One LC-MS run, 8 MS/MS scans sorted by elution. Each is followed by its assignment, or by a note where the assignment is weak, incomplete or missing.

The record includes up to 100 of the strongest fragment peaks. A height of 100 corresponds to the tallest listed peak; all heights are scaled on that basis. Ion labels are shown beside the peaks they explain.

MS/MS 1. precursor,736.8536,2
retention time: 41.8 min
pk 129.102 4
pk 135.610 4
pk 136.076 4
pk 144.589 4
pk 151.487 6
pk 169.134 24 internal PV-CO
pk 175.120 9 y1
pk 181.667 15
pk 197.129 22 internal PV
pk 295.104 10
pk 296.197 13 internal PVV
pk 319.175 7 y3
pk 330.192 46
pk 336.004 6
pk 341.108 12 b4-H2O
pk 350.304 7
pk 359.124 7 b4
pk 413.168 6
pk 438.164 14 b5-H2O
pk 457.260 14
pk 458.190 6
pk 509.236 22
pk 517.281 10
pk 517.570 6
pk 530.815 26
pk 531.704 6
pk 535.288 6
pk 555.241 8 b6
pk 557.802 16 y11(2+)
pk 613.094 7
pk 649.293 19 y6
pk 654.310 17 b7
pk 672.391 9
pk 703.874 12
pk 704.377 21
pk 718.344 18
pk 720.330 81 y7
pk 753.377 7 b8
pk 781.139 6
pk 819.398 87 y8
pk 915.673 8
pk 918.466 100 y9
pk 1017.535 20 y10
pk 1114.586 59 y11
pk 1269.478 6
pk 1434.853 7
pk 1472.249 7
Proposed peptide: EGGDPVVVANSEGSR
P(correct): 0.99
Other contenders: none in contention
Mods: none | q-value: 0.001 | Cleavage: one end was not made by the enzyme

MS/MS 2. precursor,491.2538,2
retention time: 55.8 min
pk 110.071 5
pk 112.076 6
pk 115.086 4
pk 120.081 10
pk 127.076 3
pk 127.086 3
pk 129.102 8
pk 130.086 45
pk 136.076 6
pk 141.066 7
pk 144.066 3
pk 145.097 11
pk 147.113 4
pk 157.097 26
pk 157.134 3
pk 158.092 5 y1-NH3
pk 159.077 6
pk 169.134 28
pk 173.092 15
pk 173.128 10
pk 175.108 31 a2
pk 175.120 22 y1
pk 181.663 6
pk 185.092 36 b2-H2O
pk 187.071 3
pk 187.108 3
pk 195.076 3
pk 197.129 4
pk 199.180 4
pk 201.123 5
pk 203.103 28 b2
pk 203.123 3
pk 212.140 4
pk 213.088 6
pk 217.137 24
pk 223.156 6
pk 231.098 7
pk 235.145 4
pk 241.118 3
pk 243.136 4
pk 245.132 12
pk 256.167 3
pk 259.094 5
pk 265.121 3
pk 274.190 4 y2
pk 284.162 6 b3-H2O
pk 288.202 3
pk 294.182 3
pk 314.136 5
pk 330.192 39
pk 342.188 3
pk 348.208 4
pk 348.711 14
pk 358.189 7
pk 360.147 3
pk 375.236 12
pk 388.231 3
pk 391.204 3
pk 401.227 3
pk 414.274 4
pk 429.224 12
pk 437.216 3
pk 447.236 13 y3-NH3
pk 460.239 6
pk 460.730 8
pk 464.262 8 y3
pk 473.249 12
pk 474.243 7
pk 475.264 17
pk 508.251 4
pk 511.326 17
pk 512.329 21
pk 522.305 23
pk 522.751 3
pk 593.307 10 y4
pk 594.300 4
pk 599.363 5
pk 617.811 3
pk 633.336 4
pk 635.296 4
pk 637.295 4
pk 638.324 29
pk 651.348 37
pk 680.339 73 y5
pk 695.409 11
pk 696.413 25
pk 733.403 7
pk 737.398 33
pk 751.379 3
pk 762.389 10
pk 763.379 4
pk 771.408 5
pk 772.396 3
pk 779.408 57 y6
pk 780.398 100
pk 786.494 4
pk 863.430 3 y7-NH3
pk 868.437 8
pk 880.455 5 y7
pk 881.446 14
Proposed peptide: TTVSEW(+3.99)VR
P(correct): 0.90
Other contenders: none in contention
Mods: oxidation to kynurenine on W6 | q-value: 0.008

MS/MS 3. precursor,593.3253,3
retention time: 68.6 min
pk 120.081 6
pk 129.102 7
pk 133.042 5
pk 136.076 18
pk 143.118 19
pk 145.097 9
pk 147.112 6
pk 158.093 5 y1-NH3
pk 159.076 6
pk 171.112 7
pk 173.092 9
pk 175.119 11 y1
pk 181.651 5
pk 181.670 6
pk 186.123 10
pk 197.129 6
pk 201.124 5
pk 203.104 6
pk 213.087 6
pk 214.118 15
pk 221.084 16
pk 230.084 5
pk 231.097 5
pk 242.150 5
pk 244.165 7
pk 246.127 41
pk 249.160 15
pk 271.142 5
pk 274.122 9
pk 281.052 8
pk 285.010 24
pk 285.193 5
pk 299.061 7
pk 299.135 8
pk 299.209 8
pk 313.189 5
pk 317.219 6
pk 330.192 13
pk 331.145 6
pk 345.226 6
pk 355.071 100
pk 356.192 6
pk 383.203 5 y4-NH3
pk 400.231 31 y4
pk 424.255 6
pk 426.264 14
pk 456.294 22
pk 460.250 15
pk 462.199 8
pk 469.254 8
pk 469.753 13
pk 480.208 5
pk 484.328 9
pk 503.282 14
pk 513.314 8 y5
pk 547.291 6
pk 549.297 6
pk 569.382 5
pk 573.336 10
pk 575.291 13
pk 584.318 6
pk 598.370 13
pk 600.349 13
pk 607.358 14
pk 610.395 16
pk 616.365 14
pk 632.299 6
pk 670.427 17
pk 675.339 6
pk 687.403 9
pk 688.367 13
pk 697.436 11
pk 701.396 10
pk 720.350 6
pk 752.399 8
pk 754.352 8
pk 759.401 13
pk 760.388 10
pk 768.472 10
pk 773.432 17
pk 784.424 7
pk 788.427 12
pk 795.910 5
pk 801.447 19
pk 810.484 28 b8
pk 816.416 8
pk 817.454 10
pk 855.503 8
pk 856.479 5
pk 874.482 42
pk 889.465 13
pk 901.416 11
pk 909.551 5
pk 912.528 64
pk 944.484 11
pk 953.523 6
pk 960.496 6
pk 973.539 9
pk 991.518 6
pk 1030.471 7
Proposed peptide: AGRQARLGNNPELPGAR via the M+1 peak
P(correct): 0.65
Other contenders: something else 0.35

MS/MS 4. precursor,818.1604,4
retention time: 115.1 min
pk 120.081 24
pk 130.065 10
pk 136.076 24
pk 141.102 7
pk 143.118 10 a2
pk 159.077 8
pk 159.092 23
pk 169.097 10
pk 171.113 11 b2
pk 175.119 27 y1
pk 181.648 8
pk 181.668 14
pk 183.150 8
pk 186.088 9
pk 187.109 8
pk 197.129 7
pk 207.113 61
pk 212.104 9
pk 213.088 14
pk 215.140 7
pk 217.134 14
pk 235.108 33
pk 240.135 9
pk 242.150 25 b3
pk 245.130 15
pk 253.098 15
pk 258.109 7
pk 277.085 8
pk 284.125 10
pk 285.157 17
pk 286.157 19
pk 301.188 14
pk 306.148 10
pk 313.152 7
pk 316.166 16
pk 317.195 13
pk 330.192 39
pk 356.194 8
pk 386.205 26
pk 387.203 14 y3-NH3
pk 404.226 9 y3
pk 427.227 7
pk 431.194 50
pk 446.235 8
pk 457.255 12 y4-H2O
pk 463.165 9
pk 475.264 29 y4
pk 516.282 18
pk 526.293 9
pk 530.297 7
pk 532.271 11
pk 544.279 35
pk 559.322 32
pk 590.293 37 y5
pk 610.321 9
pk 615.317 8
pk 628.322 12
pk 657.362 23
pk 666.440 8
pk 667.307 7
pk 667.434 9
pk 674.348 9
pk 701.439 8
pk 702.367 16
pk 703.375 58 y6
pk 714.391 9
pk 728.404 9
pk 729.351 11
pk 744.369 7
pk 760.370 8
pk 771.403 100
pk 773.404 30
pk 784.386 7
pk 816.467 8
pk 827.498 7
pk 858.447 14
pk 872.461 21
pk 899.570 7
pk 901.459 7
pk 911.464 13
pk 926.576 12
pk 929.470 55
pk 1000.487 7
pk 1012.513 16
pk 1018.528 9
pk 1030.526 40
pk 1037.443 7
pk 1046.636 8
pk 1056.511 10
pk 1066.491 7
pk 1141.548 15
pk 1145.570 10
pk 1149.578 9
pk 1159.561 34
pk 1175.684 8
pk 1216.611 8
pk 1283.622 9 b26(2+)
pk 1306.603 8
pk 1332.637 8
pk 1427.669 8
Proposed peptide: VAAVNAVIEQSNAMADHVGATAMSNIIDATQR via the M+1 peak
P(correct): 0.80
Other contenders: VAAVNAVIEQSNAMADHVGATAMSN(+0.98)IIDATQR 0.05
Deamidation and a 13C precursor both add about 1 Da.

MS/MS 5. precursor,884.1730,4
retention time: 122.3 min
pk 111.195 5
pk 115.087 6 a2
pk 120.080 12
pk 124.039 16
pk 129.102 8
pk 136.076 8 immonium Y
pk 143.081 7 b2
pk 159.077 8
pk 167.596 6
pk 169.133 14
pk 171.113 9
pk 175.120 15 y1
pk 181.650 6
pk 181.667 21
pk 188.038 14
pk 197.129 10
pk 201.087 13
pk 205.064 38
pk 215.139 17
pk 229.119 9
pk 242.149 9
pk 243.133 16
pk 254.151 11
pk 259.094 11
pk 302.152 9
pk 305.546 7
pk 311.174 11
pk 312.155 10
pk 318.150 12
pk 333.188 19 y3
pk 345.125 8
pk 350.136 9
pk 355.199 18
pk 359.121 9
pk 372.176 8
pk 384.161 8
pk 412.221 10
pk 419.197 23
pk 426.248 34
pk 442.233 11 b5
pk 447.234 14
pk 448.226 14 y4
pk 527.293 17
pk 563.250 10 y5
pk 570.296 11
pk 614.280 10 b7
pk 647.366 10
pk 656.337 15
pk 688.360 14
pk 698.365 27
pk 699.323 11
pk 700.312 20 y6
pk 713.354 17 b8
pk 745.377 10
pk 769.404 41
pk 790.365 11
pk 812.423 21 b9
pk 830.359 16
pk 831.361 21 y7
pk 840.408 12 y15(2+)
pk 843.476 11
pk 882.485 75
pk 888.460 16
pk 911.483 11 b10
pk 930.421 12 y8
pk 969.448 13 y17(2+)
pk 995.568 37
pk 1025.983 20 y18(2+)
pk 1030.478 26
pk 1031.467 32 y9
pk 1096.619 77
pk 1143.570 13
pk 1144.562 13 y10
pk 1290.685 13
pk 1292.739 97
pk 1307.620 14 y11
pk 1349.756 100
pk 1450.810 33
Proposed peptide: AAIDAGDVVVAEESGVIEEVSADYITVMHDN(+0.98)GTR
P(correct): 0.85
Other contenders: something else 0.15
Mods: deamidation on N31 | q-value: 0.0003

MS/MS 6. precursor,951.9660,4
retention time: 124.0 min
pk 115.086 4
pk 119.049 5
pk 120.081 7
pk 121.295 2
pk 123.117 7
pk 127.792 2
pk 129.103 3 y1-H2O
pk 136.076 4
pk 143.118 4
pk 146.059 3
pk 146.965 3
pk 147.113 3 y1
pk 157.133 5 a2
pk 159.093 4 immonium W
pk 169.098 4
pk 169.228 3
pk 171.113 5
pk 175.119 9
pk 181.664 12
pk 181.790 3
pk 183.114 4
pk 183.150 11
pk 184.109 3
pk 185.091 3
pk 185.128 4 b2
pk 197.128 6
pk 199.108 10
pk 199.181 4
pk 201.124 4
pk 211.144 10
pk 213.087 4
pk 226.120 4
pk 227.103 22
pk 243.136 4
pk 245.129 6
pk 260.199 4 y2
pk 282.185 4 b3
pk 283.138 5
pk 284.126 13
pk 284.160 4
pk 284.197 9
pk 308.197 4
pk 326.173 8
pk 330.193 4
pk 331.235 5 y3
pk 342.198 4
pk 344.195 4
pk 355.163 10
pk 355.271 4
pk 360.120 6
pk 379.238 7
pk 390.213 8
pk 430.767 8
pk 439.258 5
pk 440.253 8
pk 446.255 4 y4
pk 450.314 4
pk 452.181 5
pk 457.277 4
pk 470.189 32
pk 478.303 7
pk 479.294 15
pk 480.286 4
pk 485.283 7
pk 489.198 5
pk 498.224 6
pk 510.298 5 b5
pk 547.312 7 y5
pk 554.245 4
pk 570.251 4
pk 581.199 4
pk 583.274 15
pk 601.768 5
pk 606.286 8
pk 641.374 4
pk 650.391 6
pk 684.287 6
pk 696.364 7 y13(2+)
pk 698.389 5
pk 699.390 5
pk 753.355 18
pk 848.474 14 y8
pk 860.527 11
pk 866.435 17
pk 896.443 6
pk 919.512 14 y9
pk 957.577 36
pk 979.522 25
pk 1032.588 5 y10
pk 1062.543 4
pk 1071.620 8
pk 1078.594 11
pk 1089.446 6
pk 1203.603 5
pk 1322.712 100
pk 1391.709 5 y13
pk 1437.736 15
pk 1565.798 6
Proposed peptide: ALPEVGDGEAGSWLLIDTSN(+0.98)AVDTPDM(+15.99)LASTLTDALK via the M+1 peak
P(correct): 0.85
Other contenders: something else 0.15
Mods: deamidation on N20 and oxidation on M27

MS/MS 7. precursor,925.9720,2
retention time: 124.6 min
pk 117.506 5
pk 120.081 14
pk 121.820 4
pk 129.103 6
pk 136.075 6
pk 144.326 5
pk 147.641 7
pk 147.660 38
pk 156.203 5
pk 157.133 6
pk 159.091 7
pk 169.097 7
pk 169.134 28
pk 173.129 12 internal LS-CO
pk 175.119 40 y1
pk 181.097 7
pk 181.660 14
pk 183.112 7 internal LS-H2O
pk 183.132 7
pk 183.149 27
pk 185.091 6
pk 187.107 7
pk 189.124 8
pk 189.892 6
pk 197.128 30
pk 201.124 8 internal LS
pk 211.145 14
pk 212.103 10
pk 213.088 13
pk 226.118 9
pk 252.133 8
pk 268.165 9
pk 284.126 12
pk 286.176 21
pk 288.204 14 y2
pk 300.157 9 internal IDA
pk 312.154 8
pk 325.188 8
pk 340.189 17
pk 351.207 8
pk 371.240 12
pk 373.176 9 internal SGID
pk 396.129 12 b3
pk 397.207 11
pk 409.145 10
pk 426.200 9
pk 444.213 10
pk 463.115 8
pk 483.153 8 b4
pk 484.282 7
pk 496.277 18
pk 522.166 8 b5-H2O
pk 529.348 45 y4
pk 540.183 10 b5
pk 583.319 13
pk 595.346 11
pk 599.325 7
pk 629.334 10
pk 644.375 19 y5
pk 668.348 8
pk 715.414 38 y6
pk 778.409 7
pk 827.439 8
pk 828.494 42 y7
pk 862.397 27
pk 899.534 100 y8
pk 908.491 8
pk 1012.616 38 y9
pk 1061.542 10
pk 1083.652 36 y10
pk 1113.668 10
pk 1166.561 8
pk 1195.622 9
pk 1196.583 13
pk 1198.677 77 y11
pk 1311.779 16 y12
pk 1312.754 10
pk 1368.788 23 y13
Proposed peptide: MC(+47.98)LSGIDAIALADQLIR
P(correct): 0.85
Other contenders: something else 0.15
Mods: trioxidation on C2

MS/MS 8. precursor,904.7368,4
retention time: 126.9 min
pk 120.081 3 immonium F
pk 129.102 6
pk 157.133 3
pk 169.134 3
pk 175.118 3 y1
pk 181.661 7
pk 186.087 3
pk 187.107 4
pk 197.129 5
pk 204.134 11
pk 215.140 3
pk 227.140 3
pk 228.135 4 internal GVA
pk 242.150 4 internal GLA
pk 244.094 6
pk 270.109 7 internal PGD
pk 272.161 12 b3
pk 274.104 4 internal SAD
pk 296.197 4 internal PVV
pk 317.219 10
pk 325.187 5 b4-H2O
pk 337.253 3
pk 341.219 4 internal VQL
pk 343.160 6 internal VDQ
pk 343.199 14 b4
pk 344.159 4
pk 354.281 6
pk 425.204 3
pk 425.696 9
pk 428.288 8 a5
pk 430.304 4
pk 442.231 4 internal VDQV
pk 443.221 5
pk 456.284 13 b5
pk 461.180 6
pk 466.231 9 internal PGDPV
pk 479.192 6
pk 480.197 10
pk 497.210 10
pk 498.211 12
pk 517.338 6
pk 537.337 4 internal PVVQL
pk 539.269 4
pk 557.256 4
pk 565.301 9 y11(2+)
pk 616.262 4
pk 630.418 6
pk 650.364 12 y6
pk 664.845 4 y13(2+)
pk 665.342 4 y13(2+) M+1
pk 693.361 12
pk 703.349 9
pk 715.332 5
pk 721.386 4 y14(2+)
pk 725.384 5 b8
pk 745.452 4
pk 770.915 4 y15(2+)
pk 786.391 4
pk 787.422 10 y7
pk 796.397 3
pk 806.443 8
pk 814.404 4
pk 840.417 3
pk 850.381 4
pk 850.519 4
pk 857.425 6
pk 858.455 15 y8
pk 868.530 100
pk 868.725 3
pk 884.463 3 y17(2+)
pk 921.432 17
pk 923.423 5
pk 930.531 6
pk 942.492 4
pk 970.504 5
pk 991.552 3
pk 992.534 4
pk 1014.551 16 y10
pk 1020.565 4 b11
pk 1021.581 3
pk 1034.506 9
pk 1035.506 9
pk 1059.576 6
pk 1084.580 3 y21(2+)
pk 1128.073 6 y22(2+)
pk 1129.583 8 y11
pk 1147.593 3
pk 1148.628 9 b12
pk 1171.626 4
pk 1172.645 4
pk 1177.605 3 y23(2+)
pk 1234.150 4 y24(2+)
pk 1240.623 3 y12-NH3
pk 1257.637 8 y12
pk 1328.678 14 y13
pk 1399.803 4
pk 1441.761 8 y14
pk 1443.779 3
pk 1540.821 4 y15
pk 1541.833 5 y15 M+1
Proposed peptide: TGLALPGDPVVQLVSADVDQVVLAQDGVAHGFTVAR via the M+1 peak
P(correct): 0.98
Other contenders: none in contention
Mods: none | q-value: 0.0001

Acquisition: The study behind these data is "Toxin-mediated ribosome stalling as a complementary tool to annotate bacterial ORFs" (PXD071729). Material from Mycobacterium tuberculosis H37Rv was analysed. Proteins were digested with trypsin. The measurements were made on Orbitrap Eclipse.